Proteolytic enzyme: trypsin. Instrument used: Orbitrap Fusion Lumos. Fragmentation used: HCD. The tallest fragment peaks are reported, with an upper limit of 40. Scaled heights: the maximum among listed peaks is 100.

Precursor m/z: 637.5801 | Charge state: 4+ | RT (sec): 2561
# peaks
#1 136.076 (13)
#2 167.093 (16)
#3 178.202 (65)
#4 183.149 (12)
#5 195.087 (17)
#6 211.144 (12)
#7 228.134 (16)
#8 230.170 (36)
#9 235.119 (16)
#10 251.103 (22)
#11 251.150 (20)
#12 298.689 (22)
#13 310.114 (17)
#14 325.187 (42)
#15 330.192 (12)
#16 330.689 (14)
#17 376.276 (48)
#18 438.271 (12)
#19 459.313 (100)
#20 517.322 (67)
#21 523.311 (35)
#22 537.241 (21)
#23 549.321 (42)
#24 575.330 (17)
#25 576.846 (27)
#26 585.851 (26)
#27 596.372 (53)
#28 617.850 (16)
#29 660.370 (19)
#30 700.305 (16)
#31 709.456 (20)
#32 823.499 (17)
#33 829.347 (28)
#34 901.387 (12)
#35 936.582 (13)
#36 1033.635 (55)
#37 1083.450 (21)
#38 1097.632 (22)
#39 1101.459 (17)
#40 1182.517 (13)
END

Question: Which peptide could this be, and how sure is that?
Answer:
1. VQGHDYEAGGSVIHPLNLHM[Oxidation]K[TMT6plex] [99%]

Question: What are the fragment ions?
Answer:
136.08,Imm-Y
228.13,b2+
230.17,intact tag
298.69,y3-CH4SO++
310.11,internal GHD
325.19,internal PLN
330.69,y3++
376.28,y1+
438.27,internal PLNL
459.31,y2-CH4SO+
517.32,y7-CH4SO++
523.31,y2+
537.24,b5+
549.32,y7++
575.33,internal PLNLH
585.85,y8-CH4SO++
596.37,y3-CH4SO+
617.85,y8++
660.37,y3+
700.31,b6+
709.46,y4-CH4SO+
823.50,y5-CH4SO+
829.35,b7+
936.58,y6-CH4SO+
1033.64,y7-CH4SO+
1083.45,b11-H2O+
1097.63,y7+
1101.46,b11+
1182.52,b12-H2O+

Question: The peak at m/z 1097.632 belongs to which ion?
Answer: What appears at m/z 1097.632 is y7+, namely the last 7 residues (PLNLHMK), charge 1+.

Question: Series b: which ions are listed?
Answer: b2, b5, b6, b7 and b11.

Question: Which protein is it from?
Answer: Prenylcysteine oxidase 1 (Pcyox1, Q9CQF9), residues 80 to 100.